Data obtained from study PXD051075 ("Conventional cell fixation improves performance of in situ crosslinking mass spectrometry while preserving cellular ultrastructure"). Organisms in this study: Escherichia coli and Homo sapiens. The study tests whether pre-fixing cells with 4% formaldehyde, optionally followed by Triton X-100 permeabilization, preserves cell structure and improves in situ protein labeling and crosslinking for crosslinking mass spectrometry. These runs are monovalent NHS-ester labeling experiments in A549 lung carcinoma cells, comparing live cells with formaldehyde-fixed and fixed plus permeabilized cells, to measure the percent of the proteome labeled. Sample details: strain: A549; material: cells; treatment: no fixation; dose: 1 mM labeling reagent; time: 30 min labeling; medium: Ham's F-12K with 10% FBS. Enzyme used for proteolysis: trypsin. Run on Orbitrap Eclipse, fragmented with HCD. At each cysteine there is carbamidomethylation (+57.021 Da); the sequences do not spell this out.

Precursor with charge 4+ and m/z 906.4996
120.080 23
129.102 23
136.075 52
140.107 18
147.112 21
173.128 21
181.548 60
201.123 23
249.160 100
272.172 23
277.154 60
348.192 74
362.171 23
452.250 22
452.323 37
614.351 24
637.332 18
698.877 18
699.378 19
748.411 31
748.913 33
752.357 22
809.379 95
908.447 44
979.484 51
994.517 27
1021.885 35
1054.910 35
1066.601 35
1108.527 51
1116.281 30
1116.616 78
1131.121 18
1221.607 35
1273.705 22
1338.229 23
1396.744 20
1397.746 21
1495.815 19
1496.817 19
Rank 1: YIAIVSTTVETK[Propionyl]EPEKEIRPALELLEPIEQK - uncertain
Observed mass: 3621.969 Da
Fragment assignments: 129.102 is y1-H2O | 136.075 is immonium Y | 147.112 is y1 | 173.128 is int TV-CO | 201.123 is int TV | 249.160 is a2 | 277.154 is b2 | 348.192 is b3 | 614.351 is y5 | 1021.885 is y26 3+ | 1054.910 is y27 3+ | 1066.601 is y18 2+ | 1116.281 is y29 3+ | 1116.616 is y29 3+ isotope | 1131.121 is y19 2+ | 1273.705 is y21 2+ | 1338.229 is y22 2+ | 1496.817 is b26-NH3 2+